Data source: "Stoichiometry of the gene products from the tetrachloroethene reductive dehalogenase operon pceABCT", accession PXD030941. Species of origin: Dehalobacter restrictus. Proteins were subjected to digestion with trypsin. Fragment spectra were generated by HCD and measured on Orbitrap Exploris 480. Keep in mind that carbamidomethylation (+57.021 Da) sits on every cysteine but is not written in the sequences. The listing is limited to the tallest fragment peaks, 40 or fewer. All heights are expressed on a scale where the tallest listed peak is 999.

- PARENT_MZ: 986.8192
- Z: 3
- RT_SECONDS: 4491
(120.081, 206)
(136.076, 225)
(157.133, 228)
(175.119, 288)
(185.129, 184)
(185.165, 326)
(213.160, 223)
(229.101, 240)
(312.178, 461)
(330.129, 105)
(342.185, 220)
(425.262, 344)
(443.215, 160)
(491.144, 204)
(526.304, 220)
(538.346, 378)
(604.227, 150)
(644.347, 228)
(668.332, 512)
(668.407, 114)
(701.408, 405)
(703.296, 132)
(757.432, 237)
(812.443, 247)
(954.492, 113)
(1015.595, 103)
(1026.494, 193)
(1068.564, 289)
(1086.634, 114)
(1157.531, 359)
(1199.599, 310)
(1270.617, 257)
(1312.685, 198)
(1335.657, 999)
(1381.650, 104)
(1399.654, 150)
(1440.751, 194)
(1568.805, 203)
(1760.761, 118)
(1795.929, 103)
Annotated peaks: {"668.407": "y6", "1015.595": "y9", "1086.634": "y10", "120.081": "imm. F", "136.076": "imm. Y"}
Potential peptides:
  MTGFAM[Oxidation]LSSGSVQEAMDLAYIAHLSAIK (outside chance)
  MTGFAMLSSGSVQEAM[Oxidation]DLAYIAHLSAIK (outside chance)
  M[Oxidation]TGFAMLSSGSVQEAMDLAYIAHLSAIK (outside chance)
Localization is not certain.